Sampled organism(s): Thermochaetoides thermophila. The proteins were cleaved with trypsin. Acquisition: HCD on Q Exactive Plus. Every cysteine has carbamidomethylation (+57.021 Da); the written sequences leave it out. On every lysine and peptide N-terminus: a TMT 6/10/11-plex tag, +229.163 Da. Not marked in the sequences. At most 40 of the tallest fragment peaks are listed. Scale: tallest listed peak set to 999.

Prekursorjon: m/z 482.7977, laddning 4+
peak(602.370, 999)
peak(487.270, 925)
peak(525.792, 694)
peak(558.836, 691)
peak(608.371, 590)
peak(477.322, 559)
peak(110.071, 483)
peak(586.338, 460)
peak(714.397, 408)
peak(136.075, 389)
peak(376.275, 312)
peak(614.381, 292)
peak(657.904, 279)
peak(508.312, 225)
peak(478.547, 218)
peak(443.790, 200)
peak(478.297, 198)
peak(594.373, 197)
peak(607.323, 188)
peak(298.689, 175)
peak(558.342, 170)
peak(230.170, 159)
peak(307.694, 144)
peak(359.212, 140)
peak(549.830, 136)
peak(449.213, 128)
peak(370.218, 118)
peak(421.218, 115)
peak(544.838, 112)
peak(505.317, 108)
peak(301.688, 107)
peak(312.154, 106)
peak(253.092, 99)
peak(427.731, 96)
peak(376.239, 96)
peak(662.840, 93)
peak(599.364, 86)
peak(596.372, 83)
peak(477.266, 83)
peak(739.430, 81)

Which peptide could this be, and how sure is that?
1. LKADETVVHTK (99%)

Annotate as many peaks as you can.
b6 2+ = 558.836 | b7 2+ = 608.371 | y2 = 477.322 | imm H = 110.071 | y1 = 376.275 | y3 = 614.381 | b8 2+ = 657.904 | b5 2+ = 508.312 | precursor-NH3 4+ = 478.547 | b4 2+ = 443.790 | precursor-H2O 4+ = 478.297 | y3-H2O 2+ = 298.689 | whole tag = 230.170 | y3 2+ = 307.694 | b6-H2O 2+ = 549.830 | b7-H2O 2+ = 599.364 | y3-H2O = 596.372

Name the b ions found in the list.
b4, b5, b6, b7 and b8.

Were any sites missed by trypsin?
Yes: after K2 (1 in all).